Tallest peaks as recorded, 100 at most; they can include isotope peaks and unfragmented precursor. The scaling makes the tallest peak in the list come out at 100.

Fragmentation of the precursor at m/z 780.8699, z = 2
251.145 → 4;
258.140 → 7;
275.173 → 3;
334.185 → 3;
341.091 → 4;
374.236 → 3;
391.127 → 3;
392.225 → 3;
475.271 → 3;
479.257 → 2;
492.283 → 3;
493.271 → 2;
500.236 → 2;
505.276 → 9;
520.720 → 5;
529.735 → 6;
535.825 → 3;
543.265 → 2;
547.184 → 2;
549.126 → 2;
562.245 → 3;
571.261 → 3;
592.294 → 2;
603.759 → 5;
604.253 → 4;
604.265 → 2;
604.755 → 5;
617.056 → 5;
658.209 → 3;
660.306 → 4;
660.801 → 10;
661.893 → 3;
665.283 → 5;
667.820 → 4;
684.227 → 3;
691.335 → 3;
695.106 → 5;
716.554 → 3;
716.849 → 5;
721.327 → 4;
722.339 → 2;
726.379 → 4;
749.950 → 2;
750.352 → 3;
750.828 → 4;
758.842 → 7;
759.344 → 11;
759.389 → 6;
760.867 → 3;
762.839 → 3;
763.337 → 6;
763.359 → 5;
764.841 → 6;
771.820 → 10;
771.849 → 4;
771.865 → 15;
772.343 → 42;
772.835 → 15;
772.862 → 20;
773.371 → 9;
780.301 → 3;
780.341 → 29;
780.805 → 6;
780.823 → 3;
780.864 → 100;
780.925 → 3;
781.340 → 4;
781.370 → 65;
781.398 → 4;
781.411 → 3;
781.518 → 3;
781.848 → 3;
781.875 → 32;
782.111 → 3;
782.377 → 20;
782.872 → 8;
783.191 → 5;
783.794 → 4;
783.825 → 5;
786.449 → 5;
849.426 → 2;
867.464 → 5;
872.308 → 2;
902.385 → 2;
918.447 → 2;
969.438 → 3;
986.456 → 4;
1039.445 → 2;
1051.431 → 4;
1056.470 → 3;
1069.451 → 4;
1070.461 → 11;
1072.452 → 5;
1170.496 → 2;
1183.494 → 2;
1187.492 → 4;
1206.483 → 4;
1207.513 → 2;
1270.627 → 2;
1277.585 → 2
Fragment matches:
275.173 y2 +QK
374.236 y3 +V
505.276 y4 +M
1069.451 y9
603.759 y10++ +H
660.306 y11++ +I
716.849 y12++ +I
492.283 b4
969.438 b8
1056.470 b9 +S
1187.492 b10 +M
258.140 y2-NH3
1051.431 y9-H2O
475.271 b4-NH3
721.327 b6-H2O
1039.445 b9-NH3
1170.496 b10-NH3
771.865 prec-H2O++
604.265 y10++ 13C
Leading candidate: QIIHSC(+57.02)TESMVQK
Certainty: confident, 99%
Modifications: carbamidomethylation on C6; Elemental formula: C64H109N19O22S2; Precursor error: -11.8 ppm; Precursor neutral mass: 1559.725 Da

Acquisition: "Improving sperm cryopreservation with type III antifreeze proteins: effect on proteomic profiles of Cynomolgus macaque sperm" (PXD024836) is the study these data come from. Recorded for this sample: organism: Macaca fascicularis; material: sperm. Proteolysis: trypsin. The instrument used was timsTOF Pro.